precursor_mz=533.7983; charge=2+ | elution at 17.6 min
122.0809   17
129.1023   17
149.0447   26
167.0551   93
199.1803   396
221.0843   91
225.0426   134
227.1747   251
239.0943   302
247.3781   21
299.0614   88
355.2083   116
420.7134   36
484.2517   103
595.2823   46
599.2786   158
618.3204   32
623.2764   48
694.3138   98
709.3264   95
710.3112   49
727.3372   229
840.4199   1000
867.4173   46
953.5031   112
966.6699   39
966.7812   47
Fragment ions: y1-H2O = 129.1023 | a2 = 199.1803 | b2 = 227.1747 | y3 = 355.2083 | y7^2 = 420.7134 | y4 = 484.2517 | y5 = 599.2786 | y6-H2O = 709.3264 | y6-NH3 = 710.3112 | y6 = 727.3372 | y7 = 840.4199 | y8 = 953.5031
Best hit: IILQDEHAK - near certain
Modifications: none; Monoisotopic mass: 1065.5819 Da; Backbone bonds with an ion: 6 of 8

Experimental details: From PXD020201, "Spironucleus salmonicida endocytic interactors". organism=Spironucleus salmonicida. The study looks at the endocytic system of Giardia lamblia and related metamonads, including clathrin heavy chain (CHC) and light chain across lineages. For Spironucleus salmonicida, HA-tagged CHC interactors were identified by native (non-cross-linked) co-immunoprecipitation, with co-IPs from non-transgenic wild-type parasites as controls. Sample conditions: extract: native anti-HA co-immunoprecipitation eluate. For digestion, trypsin was used. The data come from Orbitrap Fusion Lumos.